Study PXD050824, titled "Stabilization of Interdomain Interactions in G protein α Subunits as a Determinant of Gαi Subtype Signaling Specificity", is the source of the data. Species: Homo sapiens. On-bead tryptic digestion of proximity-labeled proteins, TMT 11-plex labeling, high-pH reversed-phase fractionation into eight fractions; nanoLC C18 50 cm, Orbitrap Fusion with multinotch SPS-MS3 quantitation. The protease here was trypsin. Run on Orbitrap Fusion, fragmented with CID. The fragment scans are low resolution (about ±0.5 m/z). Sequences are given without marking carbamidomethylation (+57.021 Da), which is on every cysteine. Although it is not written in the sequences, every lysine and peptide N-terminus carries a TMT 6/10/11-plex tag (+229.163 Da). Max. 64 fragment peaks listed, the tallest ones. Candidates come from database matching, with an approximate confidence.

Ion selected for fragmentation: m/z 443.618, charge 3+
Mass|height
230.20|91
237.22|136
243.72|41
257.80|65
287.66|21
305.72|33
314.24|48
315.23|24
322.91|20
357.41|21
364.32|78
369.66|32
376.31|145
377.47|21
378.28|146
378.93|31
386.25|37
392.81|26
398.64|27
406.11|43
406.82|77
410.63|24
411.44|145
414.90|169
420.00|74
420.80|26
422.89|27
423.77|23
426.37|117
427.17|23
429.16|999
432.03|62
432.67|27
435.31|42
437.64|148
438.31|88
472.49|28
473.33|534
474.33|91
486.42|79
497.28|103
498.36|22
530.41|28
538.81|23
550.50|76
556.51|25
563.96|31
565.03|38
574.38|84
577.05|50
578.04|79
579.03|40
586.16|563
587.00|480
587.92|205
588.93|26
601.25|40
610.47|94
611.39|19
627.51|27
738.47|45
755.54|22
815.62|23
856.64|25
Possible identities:
  RQLQTPK - almost certain, 99%
Theoretical neutral mass: 1327.8342 Da | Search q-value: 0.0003 | Precursor neutral mass: 1327.832 Da | Stretches of unproven order: none
Ion assignments: y2^2 at 237.22; y1 at 376.31; y1 iso1 at 377.47; b4^2 at 378.28; b1 at 386.25; b5^2 at 429.16; precursor-H2O^3 at 437.64; y2 at 473.33; y2 iso1 at 474.33; a2 at 486.42; b2-NH3 at 497.28; b2-NH3 iso1 at 498.36; y3 at 574.38; b3-NH3 at 610.47; b3-NH3 iso1 at 611.39; b3 at 627.51; b4 at 755.54; y5 at 815.62; b5 at 856.64